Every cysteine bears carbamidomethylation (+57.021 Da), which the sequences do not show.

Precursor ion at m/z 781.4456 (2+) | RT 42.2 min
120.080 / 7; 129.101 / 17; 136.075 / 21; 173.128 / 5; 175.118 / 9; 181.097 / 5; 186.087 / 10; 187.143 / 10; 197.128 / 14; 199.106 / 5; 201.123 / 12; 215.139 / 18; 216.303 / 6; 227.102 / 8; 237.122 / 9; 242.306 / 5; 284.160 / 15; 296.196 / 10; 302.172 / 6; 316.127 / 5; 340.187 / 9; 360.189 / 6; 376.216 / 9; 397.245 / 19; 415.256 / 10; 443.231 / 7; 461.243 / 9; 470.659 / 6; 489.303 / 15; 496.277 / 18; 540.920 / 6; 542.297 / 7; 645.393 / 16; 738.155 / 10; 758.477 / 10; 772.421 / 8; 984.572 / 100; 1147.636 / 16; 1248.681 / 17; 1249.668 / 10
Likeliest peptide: LTVTYPEIGVIQTK
Probability: 99%
Alternative assignments: nothing close
Mods: none; Molecular formula: C72H120N16O22; Calculated monoisotopic mass: 1560.8763 Da; Matched intensity: 75%; Bonds covered: 8 of 13; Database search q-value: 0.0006; Neutral mass: 1560.877 Da; Stretches of unproven order: L1-T2, P6-E7, G9-V10, Q12-K14
Interpreted peaks: y3+ (376.216) | y4+ (489.303) | y6+ (645.393) | y7+ (758.477) | y9+ (984.572) | y10+ (1147.636) | y11+ (1248.681) | b2+ (215.139) | b4+ (415.256) | y1-H2O+ (129.101) | b2-H2O+ (197.128) | b3-H2O+ (296.196) | b4-H2O+ (397.245) | a2+ (187.143) | TV-CO internal (173.128) | PE-CO internal (199.106) | TV internal (201.123) | PE internal (227.102) | TVT-H2O internal (284.160) | TVT internal (302.172) | PEI internal (340.187) | PEIGV internal (496.277) | imm(Y) (136.075)

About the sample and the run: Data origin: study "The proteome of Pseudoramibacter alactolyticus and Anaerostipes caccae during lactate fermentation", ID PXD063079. Species in the dataset: Anaerostipes caccae and Pseudoramibacter alactolyticus. Recorded for this sample: material: cells; time: mid-exponential phase. Digest: trypsin. Fragment spectra were generated by HCD and measured on Q Exactive.